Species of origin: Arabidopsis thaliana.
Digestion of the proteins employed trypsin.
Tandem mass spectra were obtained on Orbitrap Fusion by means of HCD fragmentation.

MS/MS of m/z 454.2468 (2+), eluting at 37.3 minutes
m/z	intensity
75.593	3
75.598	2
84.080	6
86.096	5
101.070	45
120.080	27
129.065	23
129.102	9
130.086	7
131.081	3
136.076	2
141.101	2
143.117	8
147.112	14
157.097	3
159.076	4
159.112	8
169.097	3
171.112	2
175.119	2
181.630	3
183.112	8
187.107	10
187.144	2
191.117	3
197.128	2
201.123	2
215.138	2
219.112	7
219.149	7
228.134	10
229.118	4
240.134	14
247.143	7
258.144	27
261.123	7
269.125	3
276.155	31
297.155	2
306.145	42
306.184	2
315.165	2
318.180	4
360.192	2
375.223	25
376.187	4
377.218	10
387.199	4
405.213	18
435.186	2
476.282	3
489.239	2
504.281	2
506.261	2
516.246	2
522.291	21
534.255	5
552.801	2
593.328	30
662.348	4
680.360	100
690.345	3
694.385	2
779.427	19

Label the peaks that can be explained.
147.112 [y1 +K] | 276.155 [y2 +E] | 375.223 [y3 +V] | 522.291 [y4 +F] | 593.328 [y5 +A] | 680.360 [y6 +S] | 779.427 [y7 +V] | 129.065 [b2 +GA] | 228.134 [b3 +V] | 315.165 [b4 +S] | 129.102 [y1-H2O] | 130.086 [y1-NH3] | 258.144 [y2-H2O] | 504.281 [y4-H2O] | 662.348 [y6-H2O] | 297.155 [b4-H2O] | 101.070 [a2] | 131.081 [int. SA-CO] | 143.117 [int. AV-CO] | 159.076 [int. SA] | 159.112 [int. VS-CO] | 169.097 [int. VS-H2O] | 171.112 [int. AV] | 187.107 [int. VS] | 191.117 [int. AF-CO] | 201.123 [int. VE-CO] | 219.112 [int. AF] | 219.149 [int. FV-CO] | 229.118 [int. VE] | 247.143 [int. FV] | 306.145 [int. SAF] | 318.180 [int. AFV] | 376.187 [int. FVE] | 405.213 [int. VSAF] | 84.080 [imm(K-NH3)] | 120.080 [imm(F)]

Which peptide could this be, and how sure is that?
1) GAVSAFVEK [confident, 99%]